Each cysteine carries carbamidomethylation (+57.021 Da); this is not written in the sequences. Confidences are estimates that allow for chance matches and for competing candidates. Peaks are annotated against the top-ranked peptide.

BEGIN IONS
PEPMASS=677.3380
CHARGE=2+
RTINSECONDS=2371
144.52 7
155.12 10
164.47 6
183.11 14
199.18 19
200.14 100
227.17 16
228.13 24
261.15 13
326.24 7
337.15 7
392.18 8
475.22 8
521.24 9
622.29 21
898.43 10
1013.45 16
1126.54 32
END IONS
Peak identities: y2+ (261.15), y4+ (521.24), y5+ (622.29), y7+ (898.43), y8+ (1013.45), y9+ (1126.54), b2+ (228.13), a2+ (200.14), int. IL-CO (199.18), int. IL (227.17), int. LDY (392.18)
Candidate sequences:
1. NILDYITMENK: 99%
Mods: none
Elemental formula: C59H96N14O20S
Monoisotopic mass: 1352.6646 Da
Bond coverage: 6 of 10
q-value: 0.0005

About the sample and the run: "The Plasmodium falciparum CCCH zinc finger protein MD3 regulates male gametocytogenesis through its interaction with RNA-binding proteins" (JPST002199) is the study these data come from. Sample details: organism: Plasmodium falciparum. Digested with trypsin. Dissociation method: HCD.